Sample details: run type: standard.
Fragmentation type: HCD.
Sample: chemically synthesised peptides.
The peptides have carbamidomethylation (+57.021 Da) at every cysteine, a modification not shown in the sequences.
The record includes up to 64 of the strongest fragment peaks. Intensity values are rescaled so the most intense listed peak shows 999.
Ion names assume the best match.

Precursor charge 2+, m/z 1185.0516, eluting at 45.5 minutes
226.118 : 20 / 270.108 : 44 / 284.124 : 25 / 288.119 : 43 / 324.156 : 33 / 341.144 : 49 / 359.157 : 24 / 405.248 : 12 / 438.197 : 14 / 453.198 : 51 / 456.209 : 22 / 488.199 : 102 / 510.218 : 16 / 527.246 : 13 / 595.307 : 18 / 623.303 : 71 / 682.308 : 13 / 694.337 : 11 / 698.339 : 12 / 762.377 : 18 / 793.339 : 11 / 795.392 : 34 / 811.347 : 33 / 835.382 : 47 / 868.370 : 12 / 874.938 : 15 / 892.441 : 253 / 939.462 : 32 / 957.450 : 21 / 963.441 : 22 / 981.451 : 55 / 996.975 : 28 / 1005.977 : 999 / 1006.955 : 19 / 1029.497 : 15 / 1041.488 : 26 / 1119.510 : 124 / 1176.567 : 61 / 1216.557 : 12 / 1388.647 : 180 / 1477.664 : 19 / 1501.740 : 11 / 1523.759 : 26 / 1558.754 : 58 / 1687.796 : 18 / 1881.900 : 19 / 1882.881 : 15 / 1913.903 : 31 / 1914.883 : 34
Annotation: internal-PQ (226.118) | b3-H2O+ (270.108) | b3+ (288.119) | internal-PPE (324.156) | b4-H2O+ (341.144) | b4+ (359.157) | internal-PPPL (405.248) | b5-H2O+ (438.197) | internal-PPEE (453.198) | b5+ (456.209) | y4+ (488.199) | internal-PPEEG (510.218) | internal-PPEEGL (623.303) | b7+ (682.308) | y6+ (698.339) | b8-H2O+ (793.339) | y7+ (795.392) | b8+ (811.347) | b9+ (868.370) | y8+ (892.441) | y17++ (957.450) | b10-H2O+ (963.441) | b10+ (981.451) | y18-H2O++ (996.975) | y18++ (1005.977) | y9+ (1029.497) | y19++ (1041.488) | y10+ (1176.567) | y12+ (1388.647) | b14+ (1477.664) | y13+ (1501.740) | y14+ (1558.754) | y15+ (1687.796) | b18+ (1881.900) | y17+ (1913.903)
Candidates, best first: {"ADTAPPEEGLPDFHPPPLPQED": 0.99}
Modified residues: none
Monoisotopic mass: 2368.0859 Da
Observed mass: 2368.089 Da
Order not shown by the fragments: A1-T3, P6-E7, P11-D12, P17-L18, P19-D22